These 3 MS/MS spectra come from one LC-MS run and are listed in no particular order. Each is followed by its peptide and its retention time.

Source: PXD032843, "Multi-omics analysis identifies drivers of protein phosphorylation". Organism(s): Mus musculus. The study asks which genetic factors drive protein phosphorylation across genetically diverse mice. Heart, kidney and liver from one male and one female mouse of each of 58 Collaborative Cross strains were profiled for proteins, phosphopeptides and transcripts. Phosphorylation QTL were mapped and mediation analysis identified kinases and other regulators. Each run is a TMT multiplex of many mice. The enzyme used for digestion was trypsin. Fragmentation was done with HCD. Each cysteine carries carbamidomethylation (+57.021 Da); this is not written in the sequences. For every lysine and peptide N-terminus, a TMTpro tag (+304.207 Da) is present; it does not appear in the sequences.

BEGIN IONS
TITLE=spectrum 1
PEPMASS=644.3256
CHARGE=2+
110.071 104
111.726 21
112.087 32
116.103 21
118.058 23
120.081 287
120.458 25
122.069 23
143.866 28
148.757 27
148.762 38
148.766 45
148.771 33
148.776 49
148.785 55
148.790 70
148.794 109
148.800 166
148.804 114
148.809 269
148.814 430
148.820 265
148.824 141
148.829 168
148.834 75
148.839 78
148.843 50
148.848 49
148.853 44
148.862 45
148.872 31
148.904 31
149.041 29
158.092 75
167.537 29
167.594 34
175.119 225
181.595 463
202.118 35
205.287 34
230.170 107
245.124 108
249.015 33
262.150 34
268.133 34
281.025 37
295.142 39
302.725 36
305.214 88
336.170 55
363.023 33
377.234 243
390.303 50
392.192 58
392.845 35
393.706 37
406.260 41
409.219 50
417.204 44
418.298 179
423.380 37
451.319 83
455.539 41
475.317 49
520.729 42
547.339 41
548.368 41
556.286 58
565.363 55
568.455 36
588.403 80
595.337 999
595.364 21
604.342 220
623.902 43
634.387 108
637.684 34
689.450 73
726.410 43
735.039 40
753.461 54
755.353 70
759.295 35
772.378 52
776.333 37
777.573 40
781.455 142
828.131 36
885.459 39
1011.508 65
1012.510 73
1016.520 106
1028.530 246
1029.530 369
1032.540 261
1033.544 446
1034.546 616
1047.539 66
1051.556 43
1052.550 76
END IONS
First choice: LFS[+79.9663]FFSR
Conf.: confident
Competing matches: none in contention
Labelled peaks: 112.087: imm R-NH3, 120.081: imm F, 158.092: y1-NH3, 175.119: y1, 245.124: y2-NH3, 262.150: y2, 305.214: tag ion, 390.303: a1, 392.192: y3-NH3, 409.219: y3, 418.298: b1, 556.286: y4, 565.363: b2, 595.337: precursor-H3PO4++, 634.387: b3-H3PO4, 772.378: y6-H3PO4, 781.455: b4-H3PO4
RT (min): 110.7

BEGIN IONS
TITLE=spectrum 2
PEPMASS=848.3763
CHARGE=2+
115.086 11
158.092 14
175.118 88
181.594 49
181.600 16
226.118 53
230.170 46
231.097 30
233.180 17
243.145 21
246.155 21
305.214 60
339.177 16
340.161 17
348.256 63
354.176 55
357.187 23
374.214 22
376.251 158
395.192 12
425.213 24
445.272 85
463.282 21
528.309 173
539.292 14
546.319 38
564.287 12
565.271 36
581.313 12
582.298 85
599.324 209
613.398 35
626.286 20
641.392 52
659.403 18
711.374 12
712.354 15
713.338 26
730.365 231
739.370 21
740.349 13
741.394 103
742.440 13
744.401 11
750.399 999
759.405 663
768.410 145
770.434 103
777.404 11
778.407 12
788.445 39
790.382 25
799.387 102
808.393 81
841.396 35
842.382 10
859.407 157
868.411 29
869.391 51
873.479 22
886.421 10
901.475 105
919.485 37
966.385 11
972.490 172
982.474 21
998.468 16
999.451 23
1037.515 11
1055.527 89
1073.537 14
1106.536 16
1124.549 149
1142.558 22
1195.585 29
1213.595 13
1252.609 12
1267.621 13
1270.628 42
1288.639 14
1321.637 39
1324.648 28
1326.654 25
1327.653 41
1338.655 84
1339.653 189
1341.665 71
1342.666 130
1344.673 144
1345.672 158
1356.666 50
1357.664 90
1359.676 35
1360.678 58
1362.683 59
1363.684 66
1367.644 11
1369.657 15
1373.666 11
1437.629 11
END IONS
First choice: AS[+79.9663]T[+79.9663]IEMPQQAR
Conf.: confident
Competing matches: none in contention
Labelled peaks: 158.092: y1-NH3, 175.118: y1, 246.155: y2, 305.214: tag ion, 348.256: a1, 354.176: internal PQQ, 357.187: y3-NH3, 374.214: y3, 376.251: b1, 425.213: internal PQQA, 445.272: b2-H3PO4, 582.298: y5-NH3, 599.324: y5, 626.286: b3-H3PO4, 713.338: y6-NH3, 730.365: y6, 739.370: b4-H3PO4, 799.387: precursor-H3PO4++, 841.396: y7-H2O, 842.382: y7-NH3, 859.407: y7, 868.411: b5-H3PO4, 966.385: b5, 972.490: y8, 999.451: b6-H3PO4, 1055.527: y9-H3PO4
RT (min): 40.0

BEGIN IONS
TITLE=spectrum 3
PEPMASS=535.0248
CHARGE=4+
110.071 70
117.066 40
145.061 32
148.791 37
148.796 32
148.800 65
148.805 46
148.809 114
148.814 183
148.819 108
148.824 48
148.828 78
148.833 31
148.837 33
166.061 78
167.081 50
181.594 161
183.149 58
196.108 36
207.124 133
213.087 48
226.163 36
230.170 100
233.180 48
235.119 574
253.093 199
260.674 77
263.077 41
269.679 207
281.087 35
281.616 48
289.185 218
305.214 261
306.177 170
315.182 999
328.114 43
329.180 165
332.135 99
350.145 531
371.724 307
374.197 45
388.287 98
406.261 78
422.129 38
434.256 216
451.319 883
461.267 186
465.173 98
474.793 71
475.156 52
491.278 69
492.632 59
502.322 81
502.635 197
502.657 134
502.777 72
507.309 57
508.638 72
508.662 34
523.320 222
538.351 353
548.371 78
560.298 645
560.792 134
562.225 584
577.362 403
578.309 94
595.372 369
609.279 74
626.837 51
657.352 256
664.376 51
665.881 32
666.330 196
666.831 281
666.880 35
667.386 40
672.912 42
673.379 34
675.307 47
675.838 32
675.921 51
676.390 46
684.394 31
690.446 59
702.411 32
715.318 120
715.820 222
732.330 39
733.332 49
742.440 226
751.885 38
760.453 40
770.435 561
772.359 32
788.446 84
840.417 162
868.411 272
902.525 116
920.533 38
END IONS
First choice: EGS[+79.9663]PIPHDPDLGSK
Conf.: confident
Competing matches: none in contention
Labelled peaks: 110.071: imm H, 226.163: y1++, 260.674: y2-H2O++, 269.679: y2++, 289.185: y3-H2O++, 305.214: tag ion, 328.114: internal DPD, 350.145: internal PHD, 406.261: a1, 434.256: b1, 451.319: y1, 465.173: internal HDPD, 491.278: b2, 502.777: b7-H3PO4++, 538.351: y2, 560.298: b3-H3PO4, 562.225: internal PHDPD, 577.362: y3-H2O, 595.372: y3, 609.279: b8++, 657.352: b4-H3PO4, 666.330: b10-H3PO4++, 666.831: b10-H3PO4++ 13C, 675.307: internal PHDPDL, 690.446: y4-H2O, 715.318: b10++, 770.435: b5-H3PO4, 840.417: a5, 868.411: b5, 902.525: y6-H2O, 920.533: y6
RT (min): 56.2